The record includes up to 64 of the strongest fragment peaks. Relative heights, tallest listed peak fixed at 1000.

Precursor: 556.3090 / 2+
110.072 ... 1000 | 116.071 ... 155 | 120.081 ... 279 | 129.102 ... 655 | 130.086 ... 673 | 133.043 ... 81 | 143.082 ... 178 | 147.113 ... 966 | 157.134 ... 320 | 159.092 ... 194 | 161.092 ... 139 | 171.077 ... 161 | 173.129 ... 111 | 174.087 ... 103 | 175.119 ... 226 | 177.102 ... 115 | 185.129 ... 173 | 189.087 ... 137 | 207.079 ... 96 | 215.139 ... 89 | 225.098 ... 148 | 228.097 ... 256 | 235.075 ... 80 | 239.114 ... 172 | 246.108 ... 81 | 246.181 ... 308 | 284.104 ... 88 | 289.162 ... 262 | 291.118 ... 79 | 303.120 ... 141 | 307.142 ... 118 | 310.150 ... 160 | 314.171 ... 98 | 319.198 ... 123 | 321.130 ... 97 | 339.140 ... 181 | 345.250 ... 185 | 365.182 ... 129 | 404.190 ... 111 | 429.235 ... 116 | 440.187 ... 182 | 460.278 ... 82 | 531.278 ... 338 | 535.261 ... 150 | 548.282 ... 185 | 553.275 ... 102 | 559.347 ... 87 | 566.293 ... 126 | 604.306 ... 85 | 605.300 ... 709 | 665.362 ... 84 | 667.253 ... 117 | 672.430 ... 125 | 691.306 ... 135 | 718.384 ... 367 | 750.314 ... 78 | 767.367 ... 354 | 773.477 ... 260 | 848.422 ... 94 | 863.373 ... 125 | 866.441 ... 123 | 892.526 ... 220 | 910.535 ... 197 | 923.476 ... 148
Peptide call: NSHTIVDVVK (99%)
Molecular formula: C48H82N14O16
Mass error: +0.1 ppm
Explained intensity: 51%
Bonds covered: 8 of 9
Precursor neutral mass: 1110.603 Da
Order taken from the database: N1-S2
Ion assignments:
| m/z | ion |
|---|---|
| 110.072 | immonium H |
| 129.102 | y1-H2O |
| 130.086 | y1-NH3 |
| 147.113 | y1 |
| 174.087 | a2 |
| 215.139 | internal TI |
| 225.098 | internal SH |
| 239.114 | internal HT |
| 246.181 | y2 |
| 314.171 | internal VDV |
| 321.130 | b3-H2O |
| 339.140 | b3 |
| 345.250 | y3 |
| 429.235 | internal TIVD |
| 440.187 | b4 |
| 460.278 | y4 |
| 535.261 | b5-H2O |
| 553.275 | b5 |
| 559.347 | y5 |
| 672.430 | y6 |
| 767.367 | b7 |
| 773.477 | y7 |
| 848.422 | b8-H2O |
| 866.441 | b8 |
| 892.526 | y8-H2O |
| 910.535 | y8 |

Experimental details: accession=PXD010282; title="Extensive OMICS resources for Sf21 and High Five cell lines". Organisms in this study: Spodoptera frugiperda and Trichoplusia ni. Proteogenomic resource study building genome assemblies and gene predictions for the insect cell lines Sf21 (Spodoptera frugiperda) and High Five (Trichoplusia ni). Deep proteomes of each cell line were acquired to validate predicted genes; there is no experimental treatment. Experimental condition: strain: Sf21; material: cells; extract: tryptic peptides, high pH reversed-phase prefractionated; method: MaxQuant Andromeda peak list, HCD FTMS. Digestion: trypsin. Note that fragments of known charge are reported as if singly charged.